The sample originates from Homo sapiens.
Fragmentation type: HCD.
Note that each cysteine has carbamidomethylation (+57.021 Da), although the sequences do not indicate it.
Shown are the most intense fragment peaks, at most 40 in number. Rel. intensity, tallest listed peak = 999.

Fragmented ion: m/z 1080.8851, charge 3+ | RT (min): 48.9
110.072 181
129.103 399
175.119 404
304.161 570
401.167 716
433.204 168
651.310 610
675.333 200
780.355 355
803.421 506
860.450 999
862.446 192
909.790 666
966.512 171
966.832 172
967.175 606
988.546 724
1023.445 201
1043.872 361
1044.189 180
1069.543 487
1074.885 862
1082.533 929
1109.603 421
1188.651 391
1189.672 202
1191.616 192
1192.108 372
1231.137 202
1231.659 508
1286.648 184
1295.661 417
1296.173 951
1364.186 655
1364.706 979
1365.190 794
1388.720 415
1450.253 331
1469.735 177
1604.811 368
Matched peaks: 175.12 y1 | 304.16 y2 | 433.20 y3 | 675.33 y5 | 803.42 y6 | 860.45 y7 | 988.55 y8 | 1188.65 y10 | 1388.72 y12 | 1604.81 y14 | 1109.60 y20^2 | 1231.14 y22^2 | 1295.66 y23^2 | 1364.19 y24^2 | 401.17 b4 | 651.31 b6 | 780.36 b7 | 1023.45 b9 | 1286.65 y23-H2O^2 | 1074.89 prec-H2O^3 | 110.07 imm. H | 1296.17 y23^2+i
First choice: [Acetyl]-ATEGLHENETLASLKSEAESLKGKLEEER (prob. 99%)
Modified residues: acetylation on the N-terminus | Elemental formula: C136H226N38O53 | Explained intensity: 58% | Bond coverage: 15 of 28 | Protein: Guanine nucleotide-binding protein subunit beta-5 (GNB5, O14775) | Protein's organism: Homo sapiens